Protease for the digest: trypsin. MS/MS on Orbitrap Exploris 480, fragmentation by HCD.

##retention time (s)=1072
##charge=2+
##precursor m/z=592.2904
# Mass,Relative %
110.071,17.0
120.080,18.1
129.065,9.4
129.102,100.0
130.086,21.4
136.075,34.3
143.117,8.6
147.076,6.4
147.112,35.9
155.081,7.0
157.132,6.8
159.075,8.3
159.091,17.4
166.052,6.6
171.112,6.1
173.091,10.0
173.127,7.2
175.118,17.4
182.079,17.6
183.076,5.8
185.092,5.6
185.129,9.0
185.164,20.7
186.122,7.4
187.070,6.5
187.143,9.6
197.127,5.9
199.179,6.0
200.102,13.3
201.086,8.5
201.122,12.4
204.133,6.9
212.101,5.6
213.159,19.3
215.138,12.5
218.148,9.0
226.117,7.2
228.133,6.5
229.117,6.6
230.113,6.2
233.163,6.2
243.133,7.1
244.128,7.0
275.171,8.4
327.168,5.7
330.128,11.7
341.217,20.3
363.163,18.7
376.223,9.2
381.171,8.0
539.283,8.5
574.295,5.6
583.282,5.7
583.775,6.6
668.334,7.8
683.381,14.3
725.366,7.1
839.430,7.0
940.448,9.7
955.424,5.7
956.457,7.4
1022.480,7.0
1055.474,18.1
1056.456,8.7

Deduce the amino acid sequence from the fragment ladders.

The precursor's neutral mass is 1182.566 Da, given m/z 592.2904 and charge 2+.

y ladder, starting at 19.018 for water plus a proton, read from the C-terminus:
y1 147.112: +128.094 = K
y2 218.148: +71.036 = A
y3 275.171: +57.023 = G
y5 539.283: +264.112 = maybe T + Y; order not shown
y6 725.366: +186.083 = W
y8 940.448: +215.082 = maybe N + T, or Q + S; order not shown
y9 1055.474: +115.026 = D
How far from the last y ion to MH+? 128.10 = K

What the steps support is KD<gap 215.082>W<gap 264.112>GAK; they leave the rest open.

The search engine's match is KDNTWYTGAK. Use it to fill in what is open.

215.082: NT, 215.091 by calculation
264.112: YT, 264.111 by calculation
The peptide's calculated mass is 1182.567 Da.

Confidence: 0.99
Explained peaks: y1-18 129.10, y1 147.11, imm Y 136.08, y1-17 130.09, y9 1055.47, imm W 159.09, y2-17 201.12, y8 940.45, y2 218.15, y5 539.28, y3 275.17, b2-18 226.12, y6 725.37, b2 244.13, precursor-17^2 583.78, internal TGA 230.11, precursor-18^2 583.28, internal TGA-18 212.10